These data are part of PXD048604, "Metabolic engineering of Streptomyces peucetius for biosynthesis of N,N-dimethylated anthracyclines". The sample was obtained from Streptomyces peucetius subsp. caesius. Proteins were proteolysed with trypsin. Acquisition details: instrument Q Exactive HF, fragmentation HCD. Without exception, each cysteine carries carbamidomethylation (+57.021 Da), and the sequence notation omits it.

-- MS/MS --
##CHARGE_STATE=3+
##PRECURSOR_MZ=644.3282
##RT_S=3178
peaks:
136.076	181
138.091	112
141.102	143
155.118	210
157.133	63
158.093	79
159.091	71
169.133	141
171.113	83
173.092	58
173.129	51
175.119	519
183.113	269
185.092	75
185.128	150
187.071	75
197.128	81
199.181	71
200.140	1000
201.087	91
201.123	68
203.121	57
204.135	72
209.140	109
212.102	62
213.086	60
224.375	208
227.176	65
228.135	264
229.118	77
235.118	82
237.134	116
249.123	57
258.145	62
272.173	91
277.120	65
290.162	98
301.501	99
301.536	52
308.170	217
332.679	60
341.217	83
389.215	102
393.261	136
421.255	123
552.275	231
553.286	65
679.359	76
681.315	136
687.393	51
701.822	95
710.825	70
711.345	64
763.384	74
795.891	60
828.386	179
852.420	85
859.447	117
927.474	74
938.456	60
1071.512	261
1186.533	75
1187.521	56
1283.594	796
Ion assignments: 200.140 a2+; 1283.594 y11+; 175.119 y1+; 228.135 b2+; 1071.512 y9+; 552.275 y4+; 308.170 int(AVH); 136.076 imm. Y; 828.386 y6+; 185.128 int(IA); 681.315 y5+; 421.255 int(IAVH); 237.134 int(VH); 209.140 int(VH-CO); 389.215 y3+; 701.822 y12-H2O++; 852.420 y15++; 341.217 b3+; 171.113 int(AV); 235.118 int(HP); 158.093 y1-NH3+; 1186.533 y10+; 185.092 int(PD-CO); 199.181 int(LI-CO); 710.825 y12++; 277.120 int(FE); 227.176 int(LI); 157.133 int(IA-CO); 213.086 int(PD); 795.891 y14++; 249.123 int(FE-CO)
Leading candidate: NLIAVHPDGSVFEYVDR [0.99]
Mods: none
Monoisotopic mass: 1929.9585 Da
Precursor error: +2.2 ppm
Source protein: VOC family protein (OGH68_31255, A0ABY6IER7)
Measured neutral mass: 1929.963 Da
Order taken from the database: N1-L2, A4-V5, G9-V11, V15-D16